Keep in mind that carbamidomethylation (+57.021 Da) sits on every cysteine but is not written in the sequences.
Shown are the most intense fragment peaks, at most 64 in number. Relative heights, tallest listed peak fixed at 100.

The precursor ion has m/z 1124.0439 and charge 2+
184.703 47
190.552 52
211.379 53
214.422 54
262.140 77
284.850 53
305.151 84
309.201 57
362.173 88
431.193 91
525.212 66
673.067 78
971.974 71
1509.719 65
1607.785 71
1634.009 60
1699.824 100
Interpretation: (+27.99)-YLGSVSENFQDKLESFLDK (very low)
Explained peaks: 262.140 [y2+], 305.151 [b2+], 362.173 [b3+], 431.193 [b4-H2O+], 971.974 [y17++], 1509.719 [b13+], 1699.824 [y14+]

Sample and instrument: Sample origin: Saccharomyces cerevisiae. Protease for the digest: trypsin. Acquired on Orbitrap Fusion Lumos. These are deconvoluted peaks, so an ion of higher charge, the precursor included, can appear at its 1+ m/z.